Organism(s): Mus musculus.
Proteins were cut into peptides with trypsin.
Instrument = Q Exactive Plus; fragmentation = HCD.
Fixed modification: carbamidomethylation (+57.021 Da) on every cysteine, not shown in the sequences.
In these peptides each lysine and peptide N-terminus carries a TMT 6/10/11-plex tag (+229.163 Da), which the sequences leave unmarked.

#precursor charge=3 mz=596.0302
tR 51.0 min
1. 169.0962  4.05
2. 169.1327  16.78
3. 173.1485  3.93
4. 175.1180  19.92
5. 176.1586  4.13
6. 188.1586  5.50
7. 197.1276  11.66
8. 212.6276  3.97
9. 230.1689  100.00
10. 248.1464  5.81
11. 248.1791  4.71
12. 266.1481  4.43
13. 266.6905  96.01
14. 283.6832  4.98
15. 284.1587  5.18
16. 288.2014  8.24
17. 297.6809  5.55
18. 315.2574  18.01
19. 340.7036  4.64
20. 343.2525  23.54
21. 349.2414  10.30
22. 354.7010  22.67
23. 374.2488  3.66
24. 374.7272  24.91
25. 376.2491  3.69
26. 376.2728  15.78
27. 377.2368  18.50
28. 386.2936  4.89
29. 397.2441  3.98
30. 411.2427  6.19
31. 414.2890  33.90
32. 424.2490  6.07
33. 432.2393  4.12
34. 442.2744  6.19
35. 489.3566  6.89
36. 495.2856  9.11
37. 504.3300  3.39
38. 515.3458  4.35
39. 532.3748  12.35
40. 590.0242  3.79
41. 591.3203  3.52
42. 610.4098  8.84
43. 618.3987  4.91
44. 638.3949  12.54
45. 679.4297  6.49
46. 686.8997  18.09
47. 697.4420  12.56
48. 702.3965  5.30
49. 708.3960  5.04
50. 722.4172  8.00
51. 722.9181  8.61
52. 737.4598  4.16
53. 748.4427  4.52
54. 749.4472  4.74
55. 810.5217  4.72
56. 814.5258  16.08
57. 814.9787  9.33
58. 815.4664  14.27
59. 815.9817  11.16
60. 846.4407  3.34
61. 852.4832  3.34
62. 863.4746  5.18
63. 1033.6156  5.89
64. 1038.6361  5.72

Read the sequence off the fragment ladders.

The precursor's neutral mass is 1785.069 Da, given m/z 596.0302 and charge 3+.

Reading the y ions from the C-terminus, with water plus a proton (19.018) as the start:
y1 175.1180: +156.1002 = R
y2 532.3748: +357.2568 = K(+229.16)
y4 748.4427: +216.0679 = possibly D + T, or E + S (order not shown)
y5 863.4746: +115.0319 = D
From the final y ion to the whole peptide (MH+): 922.60 = a gap of unknown composition

The b-ion series, read from the N-terminus, with a start of 1.007 (one proton):
b1 343.2525: +342.2452 = L/I with the terminal +229.16
b2 414.2890: +71.0365 = A
b4 610.4098: +196.1208 = possibly P + V (order not shown)
b5 697.4420: +87.0322 = S
b6 810.5217: +113.0797 = L/I
b8 1038.6361: +228.1144 = possibly D + L/I, or E + V (order not shown)

Between the cleavages of b 810.5217 and y 863.4746, by the precursor mass: 113.09 = L/I

What the steps support is LA[196.1208 Da]SLLD[216.0679 Da]KR; they leave the rest open. Mass does not tell L from I, so L stands for either.

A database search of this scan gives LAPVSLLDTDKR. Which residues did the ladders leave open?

Gap 196.1208 -> PV (196.121)
Gap 216.0679 -> TD (216.075)
Calculated mass 1785.077 Da; observed 1785.069 Da.

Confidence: confident
Peak labels: 175.12 = y1; 532.37 = y2; 266.69 = y2^2; 748.44 = y4; 374.73 = y4^2; 863.47 = y5; 432.24 = y5^2; 686.90 = y10^2; 722.42 = y11^2; 343.25 = b1; 414.29 = b2; 610.41 = b4; 697.44 = b5; 810.52 = b6; 1038.64 = b8; 515.35 = y2-NH3; 846.44 = y5-NH3; 679.43 = b5-H2O; 315.26 = a1; 386.29 = a2; 590.02 = p-H2O^3; 169.10 = int AP; 169.13 = int PV-CO; 197.13 = int PV; 266.15 = int PVS-H2O; 284.16 = int PVS; 397.24 = int PVSL; 230.17 = tag ion; 722.92 = y11^2 isotope